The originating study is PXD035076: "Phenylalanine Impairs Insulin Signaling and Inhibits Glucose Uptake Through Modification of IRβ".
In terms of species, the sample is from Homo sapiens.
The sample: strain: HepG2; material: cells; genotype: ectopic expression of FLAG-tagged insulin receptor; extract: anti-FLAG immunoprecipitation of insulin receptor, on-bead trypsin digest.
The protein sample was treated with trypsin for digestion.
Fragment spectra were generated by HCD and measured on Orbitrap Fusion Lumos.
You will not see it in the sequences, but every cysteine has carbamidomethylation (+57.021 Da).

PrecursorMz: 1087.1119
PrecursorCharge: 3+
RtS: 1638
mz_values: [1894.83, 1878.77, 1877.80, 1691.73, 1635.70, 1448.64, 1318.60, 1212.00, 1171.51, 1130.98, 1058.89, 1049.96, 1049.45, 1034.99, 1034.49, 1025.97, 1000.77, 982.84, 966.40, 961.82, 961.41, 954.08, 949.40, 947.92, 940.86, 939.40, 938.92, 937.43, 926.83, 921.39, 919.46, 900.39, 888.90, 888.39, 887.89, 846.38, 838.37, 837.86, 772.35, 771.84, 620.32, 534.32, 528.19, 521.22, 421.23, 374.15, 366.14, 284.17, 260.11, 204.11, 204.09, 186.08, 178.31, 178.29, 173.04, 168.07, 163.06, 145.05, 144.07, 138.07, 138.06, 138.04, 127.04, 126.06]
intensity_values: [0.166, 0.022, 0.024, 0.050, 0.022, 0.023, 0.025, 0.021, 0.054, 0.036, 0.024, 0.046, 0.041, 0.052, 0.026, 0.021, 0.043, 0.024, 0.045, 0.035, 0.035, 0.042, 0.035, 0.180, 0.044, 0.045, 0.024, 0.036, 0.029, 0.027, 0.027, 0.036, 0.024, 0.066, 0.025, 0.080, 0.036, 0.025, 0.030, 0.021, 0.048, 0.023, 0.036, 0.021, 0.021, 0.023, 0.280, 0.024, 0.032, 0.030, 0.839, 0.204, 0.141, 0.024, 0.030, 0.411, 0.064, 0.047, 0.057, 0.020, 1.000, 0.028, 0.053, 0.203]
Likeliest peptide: CVNFSFCQDLHHK, glycosylated (about 1566 Da of glycan, composition uncertain), taking the precursor as the M+2 isotope peak (90%)
Neutral mass: 3258.314 Da
Matched peaks: 138.06 oxonium HexNAc fragment; 204.09 oxonium HexNAc; 168.07 oxonium HexNAc-2H2O; 366.14 oxonium HexHexNAc; 186.08 oxonium HexNAc-H2O; 947.92 Y1++; 1894.83 Y1+; 846.38 Y0++; 144.07 oxonium HexNAc fragment; 1171.51 y9+; 1691.73 Y0+; 1049.45 Y2++; 528.19 oxonium Hex2HexNAc; 937.43 y7+; 260.11 b2+; 1318.60 y10+; 284.17 y2+; 534.32 y4+; 374.15 b3+; 521.22 b4+; 421.23 y3+